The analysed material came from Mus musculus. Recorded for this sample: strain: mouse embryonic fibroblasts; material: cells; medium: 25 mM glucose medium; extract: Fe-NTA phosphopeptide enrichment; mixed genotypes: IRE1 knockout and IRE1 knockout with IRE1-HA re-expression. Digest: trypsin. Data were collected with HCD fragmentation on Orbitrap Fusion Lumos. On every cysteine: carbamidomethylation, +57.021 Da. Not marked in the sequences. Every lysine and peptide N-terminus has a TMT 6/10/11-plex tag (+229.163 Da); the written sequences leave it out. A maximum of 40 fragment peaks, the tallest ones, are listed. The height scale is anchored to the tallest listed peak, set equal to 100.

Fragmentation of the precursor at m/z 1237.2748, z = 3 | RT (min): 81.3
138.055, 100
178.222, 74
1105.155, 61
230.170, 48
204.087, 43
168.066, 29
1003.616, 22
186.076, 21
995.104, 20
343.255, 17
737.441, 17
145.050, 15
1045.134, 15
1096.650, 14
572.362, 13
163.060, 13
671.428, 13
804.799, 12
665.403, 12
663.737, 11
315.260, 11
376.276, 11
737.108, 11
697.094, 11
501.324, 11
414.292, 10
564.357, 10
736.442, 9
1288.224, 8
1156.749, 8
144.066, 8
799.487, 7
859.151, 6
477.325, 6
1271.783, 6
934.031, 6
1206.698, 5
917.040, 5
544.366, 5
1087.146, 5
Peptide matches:
1) IASAVQKN(+1702.58)ATSTK at M+1 [0.90]
Modified residues: an N-glycan of composition HexNAc2Hex8 on N8
Theoretical neutral mass: 3707.7954 Da
Backbone bonds with an ion: 12 of 12
Protein's organism: Mus musculus
Stretches of unproven order: none
What each peak is: y1 (376.276); y2 (477.325); y3 (564.357); y4 (665.403); y5 (736.442); b1 (343.255); b2 (414.292); b3 (501.324); b4 (572.362); b5 (671.428); b6 (799.487); b7 (1156.749); a1 (315.260); a4 (544.366); HexNAc fragment oxonium (138.055); HexNAc fragment oxonium (144.066); HexNAc-2H2O oxonium (168.066); HexNAc-H2O oxonium (186.076); HexNAc oxonium (204.087); Y1+++ (737.108); Y2+++ (804.799); Y0++ (1003.616); Y1++ (1105.155); Y2++ (1206.698); cleaved tag (230.170); Y1+++ isotope (737.441)